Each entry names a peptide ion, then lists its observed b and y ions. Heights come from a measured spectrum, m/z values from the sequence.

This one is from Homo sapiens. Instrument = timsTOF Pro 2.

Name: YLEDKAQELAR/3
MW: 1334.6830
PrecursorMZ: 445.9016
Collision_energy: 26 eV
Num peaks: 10
359.240 372 y3
408.240 509 y7²⁺
465.754 862 y8²⁺
488.283 411 y4
530.275 401 y9²⁺
586.817 450 y10²⁺
616.341 891 y5
687.378 999 y6
815.473 284 y7
930.500 548 y8

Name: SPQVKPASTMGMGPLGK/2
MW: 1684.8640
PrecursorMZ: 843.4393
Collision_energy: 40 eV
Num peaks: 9
313.151 441 b3
412.219 999 b4
471.293 803 y5
540.314 509 b5
659.354 245 y7
1049.512 206 y11
1146.565 372 y12
1274.660 245 y13
1373.728 421 y14

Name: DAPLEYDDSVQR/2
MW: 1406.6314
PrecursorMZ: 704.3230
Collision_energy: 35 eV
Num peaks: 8
397.208 617 b4
489.278 358 y4
604.305 999 y5
719.332 456 y6
882.395 925 y7
1011.438 666 y8
1124.522 801 y9
1221.575 481 y10

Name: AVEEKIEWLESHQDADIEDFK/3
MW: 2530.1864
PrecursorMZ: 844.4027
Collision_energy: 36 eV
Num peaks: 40
294.181 447 y2
300.155 272 b3
409.208 280 y3
419.203 182 y7²⁺
429.198 636 b4
538.251 510 y4
557.293 189 b5
609.275 950 y10²⁺
651.335 384 y5
652.791 999 y11²⁺
670.377 335 b6
717.313 189 y12²⁺
726.362 370 b12²⁺
766.362 77 y6
773.855 405 y13²⁺
790.391 342 b13²⁺
799.420 419 b7
837.399 147 y7
847.905 161 b14²⁺
866.894 265 y14²⁺
931.416 98 y15²⁺
940.937 719 b16²⁺
952.426 300 y8
985.499 91 b8
987.958 168 y16²⁺
997.479 426 b17²⁺
1052.005 161 y17²⁺
1062.000 510 b18²⁺
1080.484 265 y9
1098.583 356 b9
1116.526 77 y18²⁺
1119.513 517 b19²⁺
1181.048 726 y19²⁺
1193.048 245 b20²⁺
1227.626 84 b10
1314.658 175 b11
1433.618 84 y12
1451.717 286 b12
1546.702 175 y13
1694.802 154 b14

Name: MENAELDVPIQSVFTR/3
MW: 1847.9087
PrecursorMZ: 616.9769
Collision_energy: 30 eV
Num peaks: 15
261.090 410 b2
423.235 315 y3
446.170 589 b4
474.269 442 y8²⁺
522.303 547 y4
523.803 599 y9²⁺
575.213 294 b5
609.336 999 y5
737.394 810 y6
803.324 526 b7
850.478 463 y7
902.392 431 b8
947.531 126 y8
1161.626 694 y10
1274.710 284 y11

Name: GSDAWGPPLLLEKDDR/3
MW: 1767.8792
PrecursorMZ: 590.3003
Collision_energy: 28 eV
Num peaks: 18
260.088 99 b3
290.146 216 y2
331.125 207 b4
405.173 261 y3
533.268 468 y4
549.811 576 y9²⁺
574.226 414 b6
598.338 558 y10²⁺
626.848 999 y11²⁺
662.310 135 y5
719.888 279 y12²⁺
740.378 99 b14²⁺
775.394 261 y6
812.920 459 y14²⁺
888.479 216 y7
1001.563 117 y8
1098.615 99 y9
1252.690 99 y11